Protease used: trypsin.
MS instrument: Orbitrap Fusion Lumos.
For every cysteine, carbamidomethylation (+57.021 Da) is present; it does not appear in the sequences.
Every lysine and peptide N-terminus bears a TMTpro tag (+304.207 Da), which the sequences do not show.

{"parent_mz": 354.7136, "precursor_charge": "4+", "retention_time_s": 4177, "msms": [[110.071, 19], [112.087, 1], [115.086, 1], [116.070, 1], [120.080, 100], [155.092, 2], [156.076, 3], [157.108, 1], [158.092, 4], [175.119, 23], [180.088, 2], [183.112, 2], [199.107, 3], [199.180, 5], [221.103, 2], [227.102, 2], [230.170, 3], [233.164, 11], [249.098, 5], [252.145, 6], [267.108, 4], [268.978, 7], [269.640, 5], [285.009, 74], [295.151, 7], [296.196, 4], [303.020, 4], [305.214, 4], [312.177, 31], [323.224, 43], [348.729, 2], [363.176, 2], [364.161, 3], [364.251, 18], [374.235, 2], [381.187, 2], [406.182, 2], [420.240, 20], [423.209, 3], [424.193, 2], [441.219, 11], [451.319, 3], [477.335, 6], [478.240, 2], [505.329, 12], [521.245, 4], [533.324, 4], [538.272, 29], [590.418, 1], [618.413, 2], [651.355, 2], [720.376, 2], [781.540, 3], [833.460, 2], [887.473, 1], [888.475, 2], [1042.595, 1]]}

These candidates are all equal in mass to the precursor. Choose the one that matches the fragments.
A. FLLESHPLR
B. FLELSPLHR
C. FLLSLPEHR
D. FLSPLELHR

The answer is FLLSLPEHR, option C. The b and y ion matches total 1 for A, 2 for B, 6 for C and 2 for D.

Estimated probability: 0.99
Marked peaks: {"175.119": "y1", "312.177": "y2", "441.219": "y3", "538.272": "y4", "269.640": "y4 2+", "651.355": "y5", "157.108": "y1-H2O", "158.092": "y1-NH3", "295.151": "y2-NH3", "423.209": "y3-H2O", "424.193": "y3-NH3", "521.245": "y4-NH3", "720.376": "y6-H2O", "833.460": "y7-H2O", "199.107": "PE-CO internal", "227.102": "PE internal", "249.098": "EH-H2O internal", "267.108": "EH internal", "364.161": "PEH internal", "110.071": "Imm-H", "112.087": "Imm-R-NH3", "120.080": "Imm-F", "305.214": "whole tag"}